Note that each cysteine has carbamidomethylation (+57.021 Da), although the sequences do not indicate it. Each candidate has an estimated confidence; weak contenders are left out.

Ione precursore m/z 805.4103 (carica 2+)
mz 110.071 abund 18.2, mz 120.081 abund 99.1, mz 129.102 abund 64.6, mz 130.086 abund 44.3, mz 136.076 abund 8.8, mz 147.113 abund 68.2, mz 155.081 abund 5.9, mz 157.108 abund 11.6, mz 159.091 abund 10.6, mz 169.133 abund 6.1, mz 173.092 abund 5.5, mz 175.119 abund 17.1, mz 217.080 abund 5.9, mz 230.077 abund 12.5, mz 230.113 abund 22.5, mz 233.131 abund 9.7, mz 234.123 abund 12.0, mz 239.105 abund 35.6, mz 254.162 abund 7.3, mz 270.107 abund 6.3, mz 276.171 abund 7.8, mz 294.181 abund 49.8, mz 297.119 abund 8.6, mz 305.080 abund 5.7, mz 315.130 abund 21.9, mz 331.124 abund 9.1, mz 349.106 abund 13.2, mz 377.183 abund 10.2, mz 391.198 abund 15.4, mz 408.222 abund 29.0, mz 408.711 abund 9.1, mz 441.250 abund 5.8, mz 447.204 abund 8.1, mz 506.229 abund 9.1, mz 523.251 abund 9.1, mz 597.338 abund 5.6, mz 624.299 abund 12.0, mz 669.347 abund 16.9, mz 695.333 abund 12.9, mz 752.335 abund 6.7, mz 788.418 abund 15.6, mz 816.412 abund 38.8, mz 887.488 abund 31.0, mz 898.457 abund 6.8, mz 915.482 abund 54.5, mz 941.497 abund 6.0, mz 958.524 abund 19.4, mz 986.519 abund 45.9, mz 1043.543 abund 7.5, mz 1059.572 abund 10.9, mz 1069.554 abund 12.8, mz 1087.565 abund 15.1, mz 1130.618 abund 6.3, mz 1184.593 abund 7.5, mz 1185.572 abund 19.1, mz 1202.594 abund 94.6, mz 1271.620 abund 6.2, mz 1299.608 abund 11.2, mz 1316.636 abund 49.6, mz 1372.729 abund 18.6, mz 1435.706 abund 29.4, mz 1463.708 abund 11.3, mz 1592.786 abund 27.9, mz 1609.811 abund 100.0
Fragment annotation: 120.081 immonium F, 129.102 y1-H2O+, 130.086 y1-NH3+, 147.113 y1+, 155.081 int AT-H2O, 159.091 immonium W, 173.092 int AT, 217.080 int TD, 230.077 int DN, 230.113 int TQ, 254.162 b2+, 276.171 y2-H2O+, 294.181 y2+, 331.124 int TDN, 377.183 int TQF, 391.198 y3-NH3+, 408.222 y3+, 408.711 b6++, 506.229 y4-NH3+, 523.251 y4+, 624.299 y5+, 669.347 b5+, 695.333 y6+, 788.418 a6+, 816.412 b6+, 887.488 a7+, 898.457 b7-NH3+, 915.482 b7+, 958.524 a8+, 986.519 b8+, 1059.572 a9+, 1069.554 b9-H2O+, 1087.565 b9+, 1184.593 b10-H2O+, 1185.572 b10-NH3+, 1202.594 b10+, 1299.608 b11-NH3+, 1316.636 b11+, 1435.706 y12-H2O+, 1463.708 b12+, 1609.811 precursor+
Top candidate: RPWTQFVATDNFK, 99%
Monoisotopic mass: 1608.8049 Da
Backbone bonds with an ion: 9 of 12
Precursor neutral mass: 1608.806 Da

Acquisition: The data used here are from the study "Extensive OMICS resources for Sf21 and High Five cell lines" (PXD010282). The study covers Spodoptera frugiperda and Trichoplusia ni. Experimental condition: strain: Sf21; material: cells; extract: tryptic peptides, high pH reversed-phase prefractionated; method: MaxQuant Andromeda peak list, HCD FTMS. Protease for the digest: trypsin. Where isotope peaks gave a fragment's charge, it was converted to its singly charged m/z.